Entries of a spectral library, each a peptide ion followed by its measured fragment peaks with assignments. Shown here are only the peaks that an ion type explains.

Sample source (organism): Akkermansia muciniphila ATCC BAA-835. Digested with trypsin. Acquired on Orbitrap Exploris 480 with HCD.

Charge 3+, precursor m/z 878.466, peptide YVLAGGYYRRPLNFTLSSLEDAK
102.055 3 E immonium
120.081 4 F immonium
129.102 29 y(1)-H2O+
130.086 9 y(1)-NH3+
136.076 12 Y immonium
147.113 19 y(1)+
200.139 4 y(2)-H2O+
201.124 3 y(2)-NH3+
218.150 43 y(2)+
235.144 16 a(2)+
263.139 14 b(2)+
333.178 11 y(3)+
376.223 4 b(3)+
462.220 3 y(4)+
600.325 4 b(10)++
639.842 3 b(11)-H2O++
749.375 3 y(7)+
791.086 2 y(21)+++
791.417 5 y(21)+++ iso1
872.465 20 prec-H2O+++
886.464 2 b(15)++
943.007 2 b(16)++
986.515 4 b(17)++
1021.023 8 b(18)-H2O++
1026.519 2 b(9)-NH3+
1030.045 11 b(18)++
1056.550 2 y(18)-H2O++
1085.552 7 y(19)-NH3++
1086.581 11 b(19)++
1094.072 3 y(19)++
1121.082 6 y(20)-NH3++
1129.601 7 y(20)++
1151.107 20 b(20)++
1177.118 3 y(21)-H2O++
1177.612 9 y(21)-NH3++
1186.120 11 y(21)++
1199.612 3 b(10)+
1208.621 100 b(21)++
1235.650 2 y(22)++
1244.145 19 b(22)++
1278.679 2 b(11)-H2O+
Match confidence: very high

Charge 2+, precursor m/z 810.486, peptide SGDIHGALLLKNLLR
110.071 28 H immonium
175.119 17 y(1)+
195.088 4 internal HG
251.150 4 internal IH
260.087 16 b(3)+
266.125 2 internal HGA
379.210 3 internal IHGA
401.288 2 y(3)+
482.236 24 a(5)+
492.218 3 b(5)-H2O+
510.231 30 b(5)+
515.330 8 y(4)+
539.259 4 a(6)+
555.869 6 y(10)++
567.251 13 b(6)+
610.293 4 a(7)+
615.886 3 y(11)-NH3++
624.402 73 y(11)++
638.288 18 b(7)+
643.426 14 y(5)+
680.943 31 y(12)++
723.376 4 a(8)+
738.460 6 y(13)++
751.373 14 b(8)+
756.512 19 y(6)+
801.482 12 prec-H2O++
801.978 15 prec-NH3++
864.458 12 b(9)+
869.595 24 y(7)+
959.527 2 b(10)-H2O+
977.542 7 b(10)+
982.677 24 y(8)+
1053.721 18 y(9)+
1093.707 3 y(10)-NH3+
1110.738 100 y(10)+
1247.794 23 y(11)+
1445.848 3 b(14)+
Match confidence: very high

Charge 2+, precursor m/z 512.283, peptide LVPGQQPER
101.071 1 Q immonium
127.087 2 internal PG-CO
155.081 4 internal PG
175.119 4 y(1)+
185.165 24 a(2)+
213.160 6 b(2)+
283.140 5 internal PGQ
320.165 2 y(5)-H2O++
329.169 1 y(5)++
384.188 1 y(3)-NH3+
397.692 8 y(7)-NH3++
401.214 14 y(3)+
406.206 100 y(7)++
411.198 6 internal PGQQ
455.745 1 y(8)++
529.271 8 y(4)+
637.296 1 internal PGQQPE
640.307 1 y(5)-NH3+
657.330 7 y(5)+
697.324 2 y(6)-NH3+
714.352 26 y(6)+
794.377 2 y(7)-NH3+
811.406 57 y(7)+
Match confidence: very high